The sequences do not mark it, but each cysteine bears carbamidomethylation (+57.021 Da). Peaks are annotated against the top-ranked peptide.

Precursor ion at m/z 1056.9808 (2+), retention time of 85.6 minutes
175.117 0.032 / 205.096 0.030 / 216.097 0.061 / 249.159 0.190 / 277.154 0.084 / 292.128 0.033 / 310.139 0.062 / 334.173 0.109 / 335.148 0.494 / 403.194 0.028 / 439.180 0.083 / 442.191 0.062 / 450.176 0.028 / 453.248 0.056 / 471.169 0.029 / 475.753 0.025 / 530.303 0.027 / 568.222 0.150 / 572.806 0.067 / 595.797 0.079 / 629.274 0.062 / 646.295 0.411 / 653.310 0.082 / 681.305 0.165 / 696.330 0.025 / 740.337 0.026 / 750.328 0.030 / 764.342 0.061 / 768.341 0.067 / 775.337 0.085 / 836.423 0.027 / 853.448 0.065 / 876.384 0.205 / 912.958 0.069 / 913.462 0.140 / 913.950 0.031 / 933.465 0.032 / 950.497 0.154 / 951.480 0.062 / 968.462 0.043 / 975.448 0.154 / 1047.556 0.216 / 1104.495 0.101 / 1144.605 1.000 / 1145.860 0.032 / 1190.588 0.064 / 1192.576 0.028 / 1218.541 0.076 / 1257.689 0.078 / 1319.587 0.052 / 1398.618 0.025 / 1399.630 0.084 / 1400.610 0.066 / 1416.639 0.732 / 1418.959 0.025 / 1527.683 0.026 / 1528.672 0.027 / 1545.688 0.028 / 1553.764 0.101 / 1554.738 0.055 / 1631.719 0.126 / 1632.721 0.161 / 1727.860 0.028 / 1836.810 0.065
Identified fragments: 175.117 = y(1), 335.148 = y(2), 450.176 = y(3), 646.295 = y(5), 775.337 = y(6), 876.384 = y(7), 975.448 = y(8), 1104.495 = y(9), 1218.541 = y(10), 1319.587 = y(11), 1416.639 = y(12), 1545.688 = y(13), 1632.721 = y(14), 1836.810 = y(16), 277.154 = b(2), 334.173 = b(3), 629.274 = y(5)-NH3, 1398.618 = y(12)-H2O, 1527.683 = y(13)-H2O, 764.342 = y(13)-H2O++, 249.159 = a(2), 205.096 = int GF, 216.097 = int TN, 292.128 = int GFS, 442.191 = int Q[+0.9840]PTN
Peptide: YIGFSQ[+0.9840]PTNEVTEPVDCR
Probability: 95%
Runners-up: nothing close
Precursor error: +0.0 ppm
Intensity explained: 49%
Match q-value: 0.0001
Protein: Integrin alpha second immunoglobulin-like domain-containing protein (MEDL_62711, A0A8S3UYC4)
Taxon: Mytilus edulis
Order taken from the database: Y1-I2, P14-V15

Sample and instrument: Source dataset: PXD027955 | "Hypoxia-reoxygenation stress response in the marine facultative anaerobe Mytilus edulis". The sample is from Mytilus edulis. Proteins were cut into peptides with trypsin. Instrument: Q Exactive.